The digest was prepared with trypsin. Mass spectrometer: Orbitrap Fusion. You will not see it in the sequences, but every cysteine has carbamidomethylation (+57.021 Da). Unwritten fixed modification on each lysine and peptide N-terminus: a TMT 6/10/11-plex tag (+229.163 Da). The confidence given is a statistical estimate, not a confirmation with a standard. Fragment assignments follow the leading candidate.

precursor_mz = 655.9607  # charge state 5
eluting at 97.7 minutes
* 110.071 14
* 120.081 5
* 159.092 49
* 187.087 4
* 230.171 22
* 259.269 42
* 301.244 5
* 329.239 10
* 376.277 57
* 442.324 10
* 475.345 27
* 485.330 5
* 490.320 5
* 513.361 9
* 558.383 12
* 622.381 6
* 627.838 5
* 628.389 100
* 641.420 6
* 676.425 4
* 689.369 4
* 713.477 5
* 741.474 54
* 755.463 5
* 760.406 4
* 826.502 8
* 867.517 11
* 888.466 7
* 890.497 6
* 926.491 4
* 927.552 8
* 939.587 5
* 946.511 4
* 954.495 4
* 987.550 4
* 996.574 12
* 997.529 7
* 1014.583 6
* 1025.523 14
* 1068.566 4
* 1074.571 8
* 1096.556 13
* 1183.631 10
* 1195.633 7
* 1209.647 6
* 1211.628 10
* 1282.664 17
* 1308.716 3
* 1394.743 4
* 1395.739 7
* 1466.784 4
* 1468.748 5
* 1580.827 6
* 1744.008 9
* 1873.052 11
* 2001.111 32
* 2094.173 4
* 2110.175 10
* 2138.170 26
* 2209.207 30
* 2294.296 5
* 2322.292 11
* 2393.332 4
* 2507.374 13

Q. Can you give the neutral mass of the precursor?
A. The m/z less the proton mass (1.00728), all multiplied by 5, is 3274.767 Da.

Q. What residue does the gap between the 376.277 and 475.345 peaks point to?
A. For a gap of 99.068, the match is valine (V), with residue mass 99.068.

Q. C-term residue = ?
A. K (lysine).

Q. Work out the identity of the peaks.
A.
y1 +K: 376.277
y2 +V: 475.345
y3 +M(ox): 622.381
y6 +ANM(ox): 954.495
b1 +V: 329.239
b2 +L: 442.324
b3 +A: 513.361
b4 +D: 628.389
b5 +L: 741.474
b6 +W: 927.552
b7 +S: 1014.583
b12: 1744.008
b13 +E: 1873.052
b14 +Q: 2001.111
b15 +H: 2138.170
b16 +A: 2209.207
b17 +I: 2322.292
b18 +A: 2393.332
b19 +N: 2507.374
y3-CH4SO: 558.383
y6-CH4SO: 890.497
b7-H2O: 996.574
a1: 301.244
a5: 713.477
a15: 2110.175
a17: 2294.296
internal SKDE: 689.369
imm H: 110.071
imm W: 159.092
cleaved tag: 230.171

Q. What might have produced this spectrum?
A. VLADLWSVASKDEQHAIANM(ox)M(ox)VK
Est. probability: 0.99

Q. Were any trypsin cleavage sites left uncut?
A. Cleavage did not occur after K11; the total is 1.